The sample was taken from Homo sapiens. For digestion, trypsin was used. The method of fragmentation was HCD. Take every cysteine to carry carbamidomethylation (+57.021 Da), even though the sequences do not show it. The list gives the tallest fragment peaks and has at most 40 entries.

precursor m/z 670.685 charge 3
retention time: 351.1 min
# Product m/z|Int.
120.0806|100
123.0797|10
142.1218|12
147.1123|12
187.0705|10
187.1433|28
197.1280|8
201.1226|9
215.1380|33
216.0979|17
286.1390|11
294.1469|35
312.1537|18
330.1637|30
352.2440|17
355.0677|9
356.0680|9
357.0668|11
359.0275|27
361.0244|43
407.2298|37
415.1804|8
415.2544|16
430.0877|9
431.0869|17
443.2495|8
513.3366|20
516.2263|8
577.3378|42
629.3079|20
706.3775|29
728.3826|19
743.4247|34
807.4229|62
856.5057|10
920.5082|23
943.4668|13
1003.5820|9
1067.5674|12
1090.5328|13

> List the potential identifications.
ITDIGEVSQFLTEGIIM[+15.9949]K
ID confidence: near certain
Alternatives: -

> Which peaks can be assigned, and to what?
120.08,imm F
147.11,y1
187.07,int. GE
187.14,a2
197.13,b2-H2O
215.14,b2
216.10,int. SQ
286.14,int. DIG
294.15,y2
312.15,b3-H2O
330.16,b3
407.23,y3
415.18,int. DIGE
415.25,a4
443.25,b4
513.34,y5-CH4SO
577.34,y5
629.31,b6
706.38,y6
728.38,b7
743.42,y7-CH4SO
807.42,y7
856.51,y8-CH4SO
920.51,y8
943.47,b9
1003.58,y9-CH4SO
1067.57,y9
1090.53,b10

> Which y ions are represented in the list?
y1, y2, y3, y5, y6, y7, y8 and y9.

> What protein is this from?
Hepatocyte growth factor receptor (MET, P08581), residues 1115 to 1132.